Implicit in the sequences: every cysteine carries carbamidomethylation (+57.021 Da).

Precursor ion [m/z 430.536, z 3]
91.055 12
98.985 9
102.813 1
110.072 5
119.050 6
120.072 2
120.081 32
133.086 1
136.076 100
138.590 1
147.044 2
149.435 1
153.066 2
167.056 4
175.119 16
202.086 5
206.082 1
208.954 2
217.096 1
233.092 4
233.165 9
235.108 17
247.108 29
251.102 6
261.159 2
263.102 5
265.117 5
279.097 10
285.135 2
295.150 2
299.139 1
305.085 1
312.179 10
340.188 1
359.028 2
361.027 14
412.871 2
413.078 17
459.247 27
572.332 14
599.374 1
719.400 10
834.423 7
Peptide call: EYYDFLFHR
P(correct): 99%
Mods: none
From protein: ubiquitinyl hydrolase 1 (SMACR_02643, A0A8S9A397)
Protein positions: 846-854
Protein's organism: Sordaria macrospora
Precursor neutral mass: 1288.586 Da
Residues the ladder does not order: E1-Y3
Assignments: 110.072 = immonium H, 120.081 = immonium F, 136.076 = immonium Y, 175.119 = y1, 233.165 = int(FL-CO), 235.108 = int(DF-CO), 251.102 = int(YD-CO), 261.159 = int(FL), 263.102 = int(DF), 265.117 = a2, 279.097 = int(YD), 285.135 = int(FH), 295.150 = y2-NH3, 312.179 = y2, 459.247 = y3, 572.332 = y4, 719.400 = y5, 834.423 = y6

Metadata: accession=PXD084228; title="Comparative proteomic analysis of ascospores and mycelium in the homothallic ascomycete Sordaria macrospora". The sample originates from Sordaria macrospora. Sample details: genotype: wild type; medium: SWG medium. The proteins had been digested by trypsin. The spectra come from Q Exactive HF, and fragmentation was by HCD.